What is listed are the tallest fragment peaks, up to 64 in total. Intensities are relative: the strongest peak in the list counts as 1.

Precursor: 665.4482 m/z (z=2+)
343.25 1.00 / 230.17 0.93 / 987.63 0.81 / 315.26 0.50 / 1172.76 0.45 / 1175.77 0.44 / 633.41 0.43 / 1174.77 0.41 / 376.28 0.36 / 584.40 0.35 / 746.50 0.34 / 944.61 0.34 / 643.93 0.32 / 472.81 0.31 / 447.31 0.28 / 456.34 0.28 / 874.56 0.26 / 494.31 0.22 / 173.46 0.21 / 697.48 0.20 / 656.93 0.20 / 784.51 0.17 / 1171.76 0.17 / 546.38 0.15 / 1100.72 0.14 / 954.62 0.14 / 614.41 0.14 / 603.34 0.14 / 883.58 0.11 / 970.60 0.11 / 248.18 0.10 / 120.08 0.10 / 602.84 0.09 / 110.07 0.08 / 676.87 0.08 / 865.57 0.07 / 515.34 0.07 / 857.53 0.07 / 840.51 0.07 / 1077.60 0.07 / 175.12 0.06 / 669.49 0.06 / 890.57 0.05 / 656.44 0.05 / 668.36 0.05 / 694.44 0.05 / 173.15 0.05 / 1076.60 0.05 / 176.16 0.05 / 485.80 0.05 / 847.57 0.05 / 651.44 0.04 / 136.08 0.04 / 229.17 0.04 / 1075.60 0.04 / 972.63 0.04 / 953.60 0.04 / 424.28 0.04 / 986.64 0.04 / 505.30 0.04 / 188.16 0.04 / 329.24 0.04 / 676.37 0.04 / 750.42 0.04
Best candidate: (+229.16)-ILQLSVAK(+229.16)
Reliability: very high
Mass error: +1.6 ppm
Explained intensity: 57%
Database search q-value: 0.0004
Protein's organism: Homo sapiens
Measured neutral mass: 1328.882 Da
Peak annotations: {"y1": 376.28, "y2": 447.31, "y3": 546.38, "y4": 633.41, "y5": 746.50, "y6": 874.56, "y7": 987.63, "b1": 343.25, "b2": 456.34, "b3": 584.40, "b4": 697.48, "b5": 784.51, "b6": 883.58, "b7": 954.62, "y6-NH3": 857.53, "b6-H2O": 865.57, "a1": 315.26, "a4": 669.49, "precursor-H2O^2+": 656.44, "precursor-NH3^2+": 656.93, "intact tag": 230.17}

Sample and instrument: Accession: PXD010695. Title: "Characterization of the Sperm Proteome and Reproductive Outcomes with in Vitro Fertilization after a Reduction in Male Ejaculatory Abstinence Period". Species: Homo sapiens. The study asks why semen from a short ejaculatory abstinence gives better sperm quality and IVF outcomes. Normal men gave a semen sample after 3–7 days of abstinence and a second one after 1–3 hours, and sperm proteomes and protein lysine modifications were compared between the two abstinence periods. Sample conditions: material: sperm from semen; clinical group: normal. Digestion was done with trypsin. Setup: Orbitrap Fusion, HCD.